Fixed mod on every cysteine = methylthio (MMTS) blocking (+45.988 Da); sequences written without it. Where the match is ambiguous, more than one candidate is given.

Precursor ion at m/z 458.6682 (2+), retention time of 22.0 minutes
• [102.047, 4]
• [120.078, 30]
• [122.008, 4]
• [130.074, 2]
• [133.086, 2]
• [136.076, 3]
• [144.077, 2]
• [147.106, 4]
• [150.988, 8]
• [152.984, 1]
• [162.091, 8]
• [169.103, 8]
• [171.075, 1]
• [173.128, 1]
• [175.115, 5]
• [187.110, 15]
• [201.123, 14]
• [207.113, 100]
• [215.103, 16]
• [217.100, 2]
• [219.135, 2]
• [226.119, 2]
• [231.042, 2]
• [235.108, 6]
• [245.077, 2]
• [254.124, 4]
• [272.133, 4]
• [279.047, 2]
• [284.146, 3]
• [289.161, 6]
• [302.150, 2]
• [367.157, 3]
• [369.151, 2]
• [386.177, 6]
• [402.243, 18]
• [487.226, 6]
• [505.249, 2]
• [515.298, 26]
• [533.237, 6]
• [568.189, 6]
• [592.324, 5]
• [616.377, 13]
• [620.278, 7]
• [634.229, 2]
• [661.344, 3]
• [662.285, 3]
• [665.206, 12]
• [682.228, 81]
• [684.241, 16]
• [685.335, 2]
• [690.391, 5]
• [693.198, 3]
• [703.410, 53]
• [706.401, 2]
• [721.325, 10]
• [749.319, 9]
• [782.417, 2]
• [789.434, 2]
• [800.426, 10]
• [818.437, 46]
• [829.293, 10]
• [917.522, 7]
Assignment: SFNRN[Deamidated]EC
Confidence in the match: 0.99
Modifications: deamidation on N5
Backbone bonds with an ion: 6 of 6
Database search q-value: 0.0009
Neutral mass: 915.322 Da
Explained peaks: y4 (568.189), y5 (682.228), y6 (829.293), b2 (235.108), b4 (505.249), b5 (620.278), b6 (749.319), y2-H2O (279.047), y5-NH3 (665.206), a2 (207.113), a6 (721.325), internal N[Deamidated]E (245.077), internal RN[Deamidated] (272.133), internal NRN[Deamidated] (386.177), Imm-F (120.078)

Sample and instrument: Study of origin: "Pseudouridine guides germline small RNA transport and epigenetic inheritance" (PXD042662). Taxon: Arabidopsis thaliana. The sample: extract: anti-GFP immunoprecipitation. Proteins were proteolysed with trypsin. Instrument of acquisition: Orbitrap Exploris 480.